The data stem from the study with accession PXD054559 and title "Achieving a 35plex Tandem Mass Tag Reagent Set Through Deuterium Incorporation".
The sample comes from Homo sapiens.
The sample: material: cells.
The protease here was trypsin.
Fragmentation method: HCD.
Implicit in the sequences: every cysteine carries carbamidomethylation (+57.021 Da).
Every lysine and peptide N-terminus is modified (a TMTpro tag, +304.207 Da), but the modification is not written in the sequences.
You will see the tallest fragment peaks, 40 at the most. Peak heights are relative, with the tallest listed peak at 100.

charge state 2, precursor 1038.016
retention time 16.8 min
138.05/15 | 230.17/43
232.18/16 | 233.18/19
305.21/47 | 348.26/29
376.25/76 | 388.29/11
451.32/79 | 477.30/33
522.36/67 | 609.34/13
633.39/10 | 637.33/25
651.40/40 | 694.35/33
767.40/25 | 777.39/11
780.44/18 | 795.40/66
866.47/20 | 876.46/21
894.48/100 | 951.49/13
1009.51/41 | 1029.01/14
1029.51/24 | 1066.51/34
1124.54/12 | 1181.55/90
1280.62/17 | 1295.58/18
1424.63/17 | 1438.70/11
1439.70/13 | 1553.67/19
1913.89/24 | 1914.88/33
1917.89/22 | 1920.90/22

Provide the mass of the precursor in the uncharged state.
2074.017 Da, calculated as (m/z − 1.00728) × 2.

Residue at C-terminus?
Lysine, written K.

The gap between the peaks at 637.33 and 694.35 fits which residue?
Gap 57.02: glycine (G), residue mass 57.02.

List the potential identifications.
{"ATCGTVGDDNEEAK": "99%"}

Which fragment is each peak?
305.21 tag ion
348.26 a1
376.25 b1
451.32 y1
477.30 b2
522.36 y2
609.34 a3
633.39 y3-H2O
637.33 b3
651.40 y3
694.35 b4
767.40 a5
777.39 b5-H2O
780.44 y4
795.40 b5
866.47 a6
876.46 b6-H2O
894.48 b6
951.49 b7
1009.51 y6
1029.01 prec-H2O++
1029.51 prec-NH3++
1066.51 b8
1124.54 y7
1181.55 b9
1280.62 y9
1295.58 b10
1424.63 b11
1438.70 y11
1439.70 y11 iso1
1553.67 b12

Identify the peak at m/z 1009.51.
m/z: 1009.51 | Ion: y6 | Description: the last 6 residues (DNEEAK), charge 1+